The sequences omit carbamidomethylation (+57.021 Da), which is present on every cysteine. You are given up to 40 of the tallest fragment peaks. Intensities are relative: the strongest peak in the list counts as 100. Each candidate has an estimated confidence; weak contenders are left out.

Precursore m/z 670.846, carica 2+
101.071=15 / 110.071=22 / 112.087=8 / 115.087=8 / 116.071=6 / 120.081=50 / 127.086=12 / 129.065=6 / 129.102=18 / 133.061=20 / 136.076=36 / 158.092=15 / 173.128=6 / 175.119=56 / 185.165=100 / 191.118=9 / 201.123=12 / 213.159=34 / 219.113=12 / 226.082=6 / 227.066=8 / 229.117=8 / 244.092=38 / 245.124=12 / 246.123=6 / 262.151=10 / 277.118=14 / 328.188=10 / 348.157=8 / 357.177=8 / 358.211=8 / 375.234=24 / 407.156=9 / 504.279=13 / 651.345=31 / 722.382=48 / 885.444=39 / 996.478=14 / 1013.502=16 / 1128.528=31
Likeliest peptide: VLDQYAFELSR - 99%
Explained intensity: 86%
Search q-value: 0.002
From protein: Vitamin D-binding protein (GC, A0ABM5E801)
Species: Vicugna pacos
Neutral mass: 1339.677 Da
Termini: one end was not made by the enzyme
Order taken from the database: V1-L2
Annotation: 175.119 = y1 +R, 262.151 = y2 +S, 375.234 = y3 +L, 504.279 = y4 +E, 651.345 = y5 +F, 722.382 = y6 +A, 885.444 = y7 +Y, 1013.502 = y8 +Q, 1128.528 = y9 +D, 213.159 = b2 +VL, 328.188 = b3 +D, 158.092 = y1-NH3, 245.124 = y2-NH3, 358.211 = y3-NH3, 996.478 = y8-NH3, 185.165 = a2, 173.128 = int. LS-CO, 191.118 = int. AF-CO, 201.123 = int. LS, 219.113 = int. AF, 229.117 = int. LD, 244.092 = int. DQ, 277.118 = int. FE, 348.157 = int. AFE, 357.177 = int. LDQ, 407.156 = int. DQY, 101.071 = immonium Q, 112.087 = immonium R-NH3, 120.081 = immonium F, 136.076 = immonium Y

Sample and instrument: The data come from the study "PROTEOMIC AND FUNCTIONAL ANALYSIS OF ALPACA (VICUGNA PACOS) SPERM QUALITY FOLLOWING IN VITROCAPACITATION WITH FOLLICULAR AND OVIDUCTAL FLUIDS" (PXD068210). Sample organism: Vicugna pacos. The study asks how follicular fluid and oviductal fluid from the peri-ovulatory female tract shape alpaca sperm capacitation. Pooled sperm were incubated in Fert-TALP alone or with 20% follicular or oviductal fluid, and sperm function and proteomes were compared. The fluids themselves were also profiled. The runs here are duplicate injections of pooled follicular fluid. Conditions of this sample: material: follicular fluid; time: preovulatory (7-9 mm follicles). Digested with trypsin. Instrument and fragmentation method: Q Exactive, HCD.